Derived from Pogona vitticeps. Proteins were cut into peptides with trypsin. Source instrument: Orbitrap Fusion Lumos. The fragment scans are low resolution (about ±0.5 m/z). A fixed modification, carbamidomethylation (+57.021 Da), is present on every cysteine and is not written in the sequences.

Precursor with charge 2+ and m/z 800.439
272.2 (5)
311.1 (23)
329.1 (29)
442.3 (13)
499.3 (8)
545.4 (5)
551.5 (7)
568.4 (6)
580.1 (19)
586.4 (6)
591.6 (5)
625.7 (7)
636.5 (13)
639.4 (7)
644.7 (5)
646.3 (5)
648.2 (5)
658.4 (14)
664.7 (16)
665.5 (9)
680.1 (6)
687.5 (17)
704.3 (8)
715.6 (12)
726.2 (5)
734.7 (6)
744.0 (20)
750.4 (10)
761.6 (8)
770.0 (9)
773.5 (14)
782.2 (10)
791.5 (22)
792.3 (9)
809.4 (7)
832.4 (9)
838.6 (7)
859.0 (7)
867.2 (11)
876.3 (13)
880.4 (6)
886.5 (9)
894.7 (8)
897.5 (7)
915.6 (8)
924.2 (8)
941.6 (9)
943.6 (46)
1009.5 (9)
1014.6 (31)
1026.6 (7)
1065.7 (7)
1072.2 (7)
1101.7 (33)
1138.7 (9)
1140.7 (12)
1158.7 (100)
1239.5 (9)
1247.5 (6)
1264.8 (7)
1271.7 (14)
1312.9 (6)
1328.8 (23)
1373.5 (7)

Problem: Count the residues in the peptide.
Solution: A total of 16 residues.

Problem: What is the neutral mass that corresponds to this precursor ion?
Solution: It is 1598.863 Da, since (m/z − 1.00728) × 2 gives that value.

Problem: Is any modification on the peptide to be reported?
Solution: Yes, it is modified: acetylation on the N-terminus.

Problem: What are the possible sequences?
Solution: {"(+42.01)-AGTGLGSAGLDLEKLR": 0.99}

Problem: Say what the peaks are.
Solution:
272.2: b3
311.1: b4-H2O
329.1: b4
442.3: b5
499.3: b6
545.4: y4
551.5: y10^2
568.4: b7-H2O
580.1: y11^2
586.4: b7
636.5: y12^2
639.4: b8-H2O
658.4: y5
715.6: y14^2
744.0: y15^2
773.5: y6
791.5: prec-H2O^2
809.4: b10-H2O
886.5: y7
943.6: y8
1014.6: y9
1101.7: y10
1140.7: y11-H2O
1158.7: y11
1271.7: y12
1312.9: b14
1328.8: y13

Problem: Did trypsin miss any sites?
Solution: 1, on the C-terminal side of K14.

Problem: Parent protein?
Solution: ATP-dependent 6-phosphofructokinase (PFKL, A0A6J0T354), residues 2 to 17.

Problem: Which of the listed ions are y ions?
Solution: y4, y5, y6, y7, y8, y9, y10, y11, y12, y13, y14 and y15.